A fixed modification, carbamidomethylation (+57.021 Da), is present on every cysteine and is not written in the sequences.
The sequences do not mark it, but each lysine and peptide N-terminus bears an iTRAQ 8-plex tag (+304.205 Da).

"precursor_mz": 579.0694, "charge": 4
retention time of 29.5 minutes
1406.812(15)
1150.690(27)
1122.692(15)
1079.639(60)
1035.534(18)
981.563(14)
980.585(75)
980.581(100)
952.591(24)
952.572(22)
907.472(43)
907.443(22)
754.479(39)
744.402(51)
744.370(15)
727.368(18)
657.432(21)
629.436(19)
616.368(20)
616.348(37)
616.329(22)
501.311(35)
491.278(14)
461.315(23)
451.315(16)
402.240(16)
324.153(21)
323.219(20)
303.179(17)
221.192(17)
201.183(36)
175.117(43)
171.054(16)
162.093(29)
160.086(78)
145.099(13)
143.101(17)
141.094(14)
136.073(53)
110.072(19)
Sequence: RPVPPEVAQQYQDVVQR - very high, 99%
Modifications: only the fixed ones; Formula: C95[13C]7H165N30[15N]O30; Calculated monoisotopic mass: 2312.2544 Da; Intensity explained: 55%; Cleavages seen: 14 of 16; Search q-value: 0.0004; Observed mass: 2312.248 Da
Identified fragments: y1 at 175.117, y2 at 303.179, y3 at 402.240, y4 at 501.311, y5 at 616.348, y6 at 744.402, y7 at 907.472, y8 at 1035.534, b1 at 461.315, b3 at 657.432, b4 at 754.479, b6 at 980.585, b7 at 1079.639, b8 at 1150.690, b10 at 1406.812, y6-NH3 at 727.368, a3 at 629.436, a6 at 952.591, a8 at 1122.692, imm. Y at 136.073

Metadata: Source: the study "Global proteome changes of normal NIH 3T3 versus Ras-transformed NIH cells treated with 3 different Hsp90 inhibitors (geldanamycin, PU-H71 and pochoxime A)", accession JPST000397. In terms of species, the sample is from Mus musculus. Proteolysis was carried out with trypsin. Spectra were acquired on TripleTOF 5600.